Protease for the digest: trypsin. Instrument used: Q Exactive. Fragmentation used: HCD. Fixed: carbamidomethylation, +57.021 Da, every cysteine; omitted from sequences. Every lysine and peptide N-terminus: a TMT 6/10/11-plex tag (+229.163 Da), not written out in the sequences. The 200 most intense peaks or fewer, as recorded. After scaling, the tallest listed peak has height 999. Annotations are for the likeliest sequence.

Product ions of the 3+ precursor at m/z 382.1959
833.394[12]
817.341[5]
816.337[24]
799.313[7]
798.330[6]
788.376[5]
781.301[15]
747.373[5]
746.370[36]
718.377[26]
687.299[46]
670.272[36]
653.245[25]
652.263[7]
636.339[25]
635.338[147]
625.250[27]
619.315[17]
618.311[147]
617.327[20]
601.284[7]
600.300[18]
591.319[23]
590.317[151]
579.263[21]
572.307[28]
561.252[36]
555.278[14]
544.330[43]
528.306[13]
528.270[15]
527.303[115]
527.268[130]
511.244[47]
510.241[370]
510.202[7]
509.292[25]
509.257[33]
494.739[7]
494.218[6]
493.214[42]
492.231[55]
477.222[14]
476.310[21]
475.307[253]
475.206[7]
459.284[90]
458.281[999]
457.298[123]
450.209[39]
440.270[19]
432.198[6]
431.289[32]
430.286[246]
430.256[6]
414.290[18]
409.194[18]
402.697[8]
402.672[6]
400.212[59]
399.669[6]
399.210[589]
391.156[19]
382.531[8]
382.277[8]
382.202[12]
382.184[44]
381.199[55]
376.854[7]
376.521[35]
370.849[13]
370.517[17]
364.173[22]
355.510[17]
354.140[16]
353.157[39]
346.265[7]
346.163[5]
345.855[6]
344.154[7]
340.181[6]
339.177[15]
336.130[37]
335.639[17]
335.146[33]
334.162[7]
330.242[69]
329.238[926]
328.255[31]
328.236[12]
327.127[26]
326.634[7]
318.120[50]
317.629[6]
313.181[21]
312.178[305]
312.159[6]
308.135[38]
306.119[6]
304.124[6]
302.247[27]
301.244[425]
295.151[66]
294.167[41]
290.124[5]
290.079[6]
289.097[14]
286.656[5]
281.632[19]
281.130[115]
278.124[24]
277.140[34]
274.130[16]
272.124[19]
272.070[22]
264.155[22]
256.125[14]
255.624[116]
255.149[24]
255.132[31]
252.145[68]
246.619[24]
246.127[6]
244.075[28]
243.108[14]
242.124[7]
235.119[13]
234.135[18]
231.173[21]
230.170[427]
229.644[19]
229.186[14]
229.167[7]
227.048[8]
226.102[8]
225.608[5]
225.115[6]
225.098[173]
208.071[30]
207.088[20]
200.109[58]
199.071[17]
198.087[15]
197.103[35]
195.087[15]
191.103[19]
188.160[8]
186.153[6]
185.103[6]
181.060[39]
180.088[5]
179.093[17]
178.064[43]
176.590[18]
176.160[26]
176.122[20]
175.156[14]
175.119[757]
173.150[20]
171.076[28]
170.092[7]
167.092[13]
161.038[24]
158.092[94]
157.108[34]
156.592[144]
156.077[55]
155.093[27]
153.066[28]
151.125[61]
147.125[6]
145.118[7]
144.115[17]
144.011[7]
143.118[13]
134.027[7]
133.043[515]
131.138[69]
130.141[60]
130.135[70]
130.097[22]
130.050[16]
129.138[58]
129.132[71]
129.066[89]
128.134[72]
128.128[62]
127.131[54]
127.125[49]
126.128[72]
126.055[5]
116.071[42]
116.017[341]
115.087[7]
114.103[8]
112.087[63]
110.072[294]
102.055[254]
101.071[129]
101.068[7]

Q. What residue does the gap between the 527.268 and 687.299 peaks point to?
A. Between the peaks lies a gap of 160.031, matching cysteine (C) with carbamidomethylation, for which the residue mass is 160.031.

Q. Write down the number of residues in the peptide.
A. Residues: 7.

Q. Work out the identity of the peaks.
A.
458.281 → b2
329.238 → b1
175.119 → y1
399.210 → y3
133.043 → imm C(cam)
230.170 → tag ion
301.244 → a1
510.241 → y4-NH3
312.178 → y2
110.072 → imm H
102.055 → imm E
430.286 → a2
225.098 → internal SH
590.317 → a3
618.311 → b3
156.592 → y2 2+
527.268 → y4
101.071 → imm Q
255.624 → y4-NH3 2+
158.092 → y1-NH3
459.284 → b2 iso1
128.134 → reporter ion
126.128 → reporter ion
129.132 → reporter ion
130.135 → reporter ion
330.242 → b1 iso1
131.138 → reporter ion
295.151 → y2-NH3
112.087 → imm R-NH3
128.128 → reporter ion
130.141 → reporter ion
400.212 → y3 iso1
129.138 → reporter ion
200.109 → y3 2+
381.199 → y3-H2O
127.131 → reporter ion
127.125 → reporter ion
511.244 → y4-NH3 iso1
687.299 → y5
294.167 → y2-H2O
353.157 → internal QSH
670.272 → y5-NH3
746.370 → b4
197.103 → internal SH-CO
376.521 → parent-NH3 3+
157.108 → y1-H2O
509.257 → y4-H2O
335.146 → y5-H2O 2+
431.289 → a2 iso1
255.132 → y4-H2O 2+
302.247 → a1 iso1
718.377 → a4
816.337 → y6
591.319 → a3 iso1
272.070 → internal EC-H2O
313.181 → y2 iso1
231.173 → tag ion iso1
207.088 → internal SH-H2O
176.122 → y1 iso1
191.103 → y3-H2O 2+
440.270 → b2-H2O
600.300 → b3-H2O
335.639 → y5-NH3 2+
619.315 → b3 iso1
528.270 → y4 iso1
289.097 → internal CQ
256.125 → y4-NH3 2+ iso1
477.222 → b6-NH3 2+
833.394 → b5
382.202 → y3-H2O iso1
226.102 → internal SH iso1
799.313 → y6-NH3
344.154 → y5 2+
376.854 → parent-NH3 3+ iso1
290.079 → internal EC
798.330 → y6-H2O
399.669 → y6-H2O 2+
817.341 → y6 iso1
747.373 → b4 iso1

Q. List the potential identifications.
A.
1) VECQSHR 99%

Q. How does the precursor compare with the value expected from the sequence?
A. The error is +0.1 ppm relative to the theoretical m/z of 382.1959.

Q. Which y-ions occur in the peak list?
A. y1, y2, y3, y4, y5 and y6.